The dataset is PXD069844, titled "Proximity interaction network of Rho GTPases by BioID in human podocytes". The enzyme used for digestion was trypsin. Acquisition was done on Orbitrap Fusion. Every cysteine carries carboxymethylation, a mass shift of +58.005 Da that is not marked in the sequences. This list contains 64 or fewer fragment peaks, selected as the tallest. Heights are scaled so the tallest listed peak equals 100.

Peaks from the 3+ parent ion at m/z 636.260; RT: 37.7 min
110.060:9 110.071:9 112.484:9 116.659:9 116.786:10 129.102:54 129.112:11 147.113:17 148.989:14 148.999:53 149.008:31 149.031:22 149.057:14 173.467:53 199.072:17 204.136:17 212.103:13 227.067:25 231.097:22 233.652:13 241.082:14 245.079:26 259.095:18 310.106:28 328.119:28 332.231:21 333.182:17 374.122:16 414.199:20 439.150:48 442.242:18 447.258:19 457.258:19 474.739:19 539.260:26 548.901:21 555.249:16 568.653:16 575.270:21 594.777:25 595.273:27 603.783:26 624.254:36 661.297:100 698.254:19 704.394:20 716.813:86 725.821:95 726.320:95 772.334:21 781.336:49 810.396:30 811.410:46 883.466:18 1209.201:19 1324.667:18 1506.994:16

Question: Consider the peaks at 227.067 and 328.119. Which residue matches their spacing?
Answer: gap=101.052; residue=threonine (T); residue mass=101.048

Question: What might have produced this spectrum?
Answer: [Gln->pyro-Glu]-QDTEEDEEEDEKDKGK
Estimated confidence: high

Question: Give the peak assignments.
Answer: y1 +K at 147.11 | y2 +G at 204.14 | y3 +K at 332.23 | y4 +D at 447.26 | y6 +EK at 704.39 | y8++ +ED at 474.74 | y9++ +E at 539.26 | y10++ +E at 603.78 | y11++ +D at 661.30 | y12++ +E at 725.82 | b2 +[Gln->pyro-Glu]-QD at 227.07 | b3 +T at 328.12 | y1-H2O at 129.10 | y10-H2O++ at 594.78 | y10-NH3++ at 595.27 | y12-H2O++ at 716.81 | y13-H2O++ at 781.34 | b3-H2O at 310.11 | b4-H2O at 439.15 | a2 at 199.07 | TE internal at 231.10 | EE-H2O internal at 241.08 | ED internal at 245.08 | EE internal at 259.10 | EED internal at 374.12 | y12++ iso1 at 726.32

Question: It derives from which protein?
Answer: Nuclear migration protein nudC (NUDC, Q9Y266), residues 143 to 158.